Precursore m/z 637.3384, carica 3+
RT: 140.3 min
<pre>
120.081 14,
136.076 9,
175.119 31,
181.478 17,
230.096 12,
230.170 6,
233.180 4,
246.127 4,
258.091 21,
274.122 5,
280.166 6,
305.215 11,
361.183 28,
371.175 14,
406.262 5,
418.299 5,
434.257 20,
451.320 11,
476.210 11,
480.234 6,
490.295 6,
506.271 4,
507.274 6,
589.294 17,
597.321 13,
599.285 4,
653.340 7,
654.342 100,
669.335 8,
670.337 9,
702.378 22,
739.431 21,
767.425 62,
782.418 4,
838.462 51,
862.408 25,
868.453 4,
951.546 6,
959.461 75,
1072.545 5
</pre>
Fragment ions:
immonium Y	136.076
y1+	175.119
y4-NH3++	230.096
int(C(cam)L-CO)	246.127
int(PC(cam))	258.091
int(C(cam)L)	274.122
whole tag	305.215
y3+	361.183
int(LPC(cam))	371.175
a1+	406.262
b1+	434.257
y4+	476.210
y8++	480.234
y5+	589.294
b2+	597.321
int(PC(cam)LLD)	599.285
b3+	654.342
y6+	702.378
a4+	739.431
b4+	767.425
b5+	838.462
y7+	862.408
b6+	951.546
y8+	959.461
y9+	1072.545
Candidates:
1. (tmtpro)-EYGIALPC(cam)LLDADR | 0.99
Mods: a TMTpro tag on the N-terminus and carbamidomethylation on C8 | Chemical formula: C78[13C]7H137N19[15N]2O26S | Calculated mass: 1908.9940 Da | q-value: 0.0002 | Neutral mass: 1908.993 Da

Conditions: Organisms in this study: Homo sapiens and Mus musculus. Recorded for this sample: run type: fraction series; material: hippocampus; tmt channels: wild type and Crbn knockout mice (4 each); fraction: 10. Peptides were produced with trypsin as the protease. Tandem mass spectra were obtained on Orbitrap Eclipse by means of HCD fragmentation.